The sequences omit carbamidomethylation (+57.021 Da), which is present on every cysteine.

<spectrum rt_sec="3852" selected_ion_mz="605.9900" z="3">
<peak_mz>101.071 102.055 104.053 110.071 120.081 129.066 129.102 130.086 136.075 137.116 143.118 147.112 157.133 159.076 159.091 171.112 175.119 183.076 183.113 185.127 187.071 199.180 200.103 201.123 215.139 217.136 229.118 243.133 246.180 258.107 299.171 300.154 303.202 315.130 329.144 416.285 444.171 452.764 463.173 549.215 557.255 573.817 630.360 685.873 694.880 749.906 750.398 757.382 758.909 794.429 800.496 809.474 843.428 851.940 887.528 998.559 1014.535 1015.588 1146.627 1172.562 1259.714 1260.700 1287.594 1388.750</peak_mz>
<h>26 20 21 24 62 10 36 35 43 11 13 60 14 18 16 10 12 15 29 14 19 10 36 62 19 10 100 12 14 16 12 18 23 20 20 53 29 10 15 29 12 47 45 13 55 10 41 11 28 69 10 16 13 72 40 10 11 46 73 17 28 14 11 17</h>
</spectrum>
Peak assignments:
| m/z | ion |
|---|---|
| 147.112 | y1 +K |
| 246.180 | y2 +V |
| 303.202 | y3 +G |
| 416.285 | y4 +L |
| 800.496 | y7 +LRD |
| 887.528 | y8 +S |
| 1015.588 | y9 +Q |
| 1146.627 | y10 +M |
| 573.817 | y10++ |
| 1259.714 | y11 +I |
| 630.360 | y11++ |
| 1388.750 | y12 +E |
| 694.880 | y12++ |
| 758.909 | y13++ +Q |
| 794.429 | y14++ +A |
| 851.940 | y15++ +D |
| 229.118 | b2 +ID |
| 300.154 | b3 +A |
| 557.255 | b5 +QE |
| 757.382 | b13++ |
| 129.102 | y1-H2O |
| 130.086 | y1-NH3 |
| 998.559 | y9-NH3 |
| 685.873 | y12-H2O++ |
| 749.906 | y13-H2O++ |
| 750.398 | y13-NH3++ |
| 843.428 | y15-NH3++ |
| 201.123 | a2 |
| 143.118 | int. LG-CO |
| 159.076 | int. DA-CO |
| 171.112 | int. LG |
| 187.071 | int. DA |
| 200.103 | int. AQ |
| 215.139 | int. EI-CO |
| 243.133 | int. EI |
| 258.107 | int. QE |
| 315.130 | int. DAQ |
| 329.144 | int. AQE |
| 444.171 | int. DAQE |
| 101.071 | immonium Q |
| 102.055 | immonium E |
| 104.053 | immonium M |
Possible peptides:
1. IDAQEIMQSLRDLGVK: 0.99
Modifications: none | Calculated monoisotopic mass: 1814.9560 Da | Precursor mass error: -4.3 ppm | Intensity explained: 77% | Source protein: Mitochondrial adenyl nucleotide antiporter SLC25A25 (SLC25A25, Q6KCM7) | Protein positions: 98-113 | Stretches of unproven order: L10-D12

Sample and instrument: Species of origin: Homo sapiens. Sample conditions: strain: HEK293; material: cells; extract: total proteome; method: SILAC labelling; fraction: 04. Digested with trypsin. Fragmentation by HCD.